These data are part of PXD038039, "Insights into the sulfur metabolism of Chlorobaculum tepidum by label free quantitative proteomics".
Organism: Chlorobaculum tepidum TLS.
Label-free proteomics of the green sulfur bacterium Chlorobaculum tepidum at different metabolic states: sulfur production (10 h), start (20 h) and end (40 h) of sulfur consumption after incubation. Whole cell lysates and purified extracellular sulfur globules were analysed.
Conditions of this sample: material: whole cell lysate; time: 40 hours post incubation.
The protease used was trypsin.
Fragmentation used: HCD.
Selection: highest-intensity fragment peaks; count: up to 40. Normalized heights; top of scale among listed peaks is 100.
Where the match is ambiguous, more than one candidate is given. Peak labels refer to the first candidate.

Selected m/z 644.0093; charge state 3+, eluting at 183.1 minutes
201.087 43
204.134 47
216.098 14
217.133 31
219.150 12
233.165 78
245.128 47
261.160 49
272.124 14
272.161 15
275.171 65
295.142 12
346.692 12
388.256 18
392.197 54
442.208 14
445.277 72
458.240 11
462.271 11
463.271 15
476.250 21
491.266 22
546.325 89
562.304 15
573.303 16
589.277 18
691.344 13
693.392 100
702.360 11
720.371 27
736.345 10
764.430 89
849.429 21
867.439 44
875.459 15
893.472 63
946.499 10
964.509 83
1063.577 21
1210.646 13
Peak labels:
- y2, 204.134
- y3, 275.171
- y4, 388.256
- y5, 445.277
- y6, 546.325
- y7, 693.392
- y8, 764.430
- y9, 893.472
- y10, 964.509
- y11, 1063.577
- y12, 1210.646
- b2, 261.160
- b4, 476.250
- b5, 573.303
- b6, 720.371
- b7, 867.439
- y9-H2O, 875.459
- y10-H2O, 946.499
- b4-H2O, 458.240
- b6-H2O, 702.360
- b7-H2O, 849.429
- a2, 233.165
- internal AE, 201.087
- internal SQ, 216.098
- internal PF-CO, 217.133
- internal PF, 245.128
- internal AEA, 272.124
- internal TGL, 272.161
- internal FF, 295.142
- internal PFF, 392.197
- internal PFFV, 491.266
- internal PFFVA, 562.304
- internal PFFVAE, 691.344
Peptide: FLSQPFFVAEAFTGLAGK, 99%
Modifications: none
Error: +1.3 ppm
Matched intensity: 93%
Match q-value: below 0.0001
Protein: ATP synthase subunit beta 2 (atpD2, Q8KAC9)
Precursor neutral mass: 1929.006 Da
Residues whose order the peaks leave open: F1-L2, S3-Q4, G17-K18